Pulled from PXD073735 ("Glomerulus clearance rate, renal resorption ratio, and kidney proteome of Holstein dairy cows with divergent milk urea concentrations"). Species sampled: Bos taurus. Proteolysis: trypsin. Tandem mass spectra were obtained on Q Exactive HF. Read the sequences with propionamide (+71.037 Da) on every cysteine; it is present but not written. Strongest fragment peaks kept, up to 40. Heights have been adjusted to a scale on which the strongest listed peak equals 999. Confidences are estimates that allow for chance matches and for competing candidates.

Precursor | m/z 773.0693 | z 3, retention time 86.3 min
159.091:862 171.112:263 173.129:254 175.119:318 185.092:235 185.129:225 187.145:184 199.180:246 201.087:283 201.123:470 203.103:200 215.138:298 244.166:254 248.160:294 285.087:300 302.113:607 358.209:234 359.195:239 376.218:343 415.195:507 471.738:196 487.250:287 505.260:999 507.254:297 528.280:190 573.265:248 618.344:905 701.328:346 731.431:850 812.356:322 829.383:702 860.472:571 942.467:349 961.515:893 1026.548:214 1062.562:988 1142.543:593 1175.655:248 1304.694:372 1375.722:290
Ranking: {"WDLSAQQIAELTTELIEQTK": "almost certain, 99%"}
Elemental formula: C102H165N25O36
Calculated monoisotopic mass: 2316.1849 Da
Share of listed intensity explained: 86%
Bonds covered: 16 of 19
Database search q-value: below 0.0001
From protein: Thimet oligopeptidase (THOP1, Q1JPJ8)
Species: Bos taurus
Neutral mass: 2316.186 Da
Peak labels:
immonium W	159.091
internal LS-CO	173.129
internal TT-H2O	185.092
internal IA	185.129
internal LT-CO	187.145
internal AE	201.087
internal LS	201.123
internal TT	203.103
internal LT	215.138
y2	248.160
b2	302.113
y3-H2O	358.209
y3-NH3	359.195
y3	376.218
b3	415.195
y4-H2O	487.250
y4	505.260
b5	573.265
y5	618.344
b6	701.328
y6	731.431
b7-NH3	812.356
b7	829.383
y7	860.472
b8	942.467
y8	961.515
y9	1062.562
b10	1142.543
y10	1175.655
y11	1304.694
y12	1375.722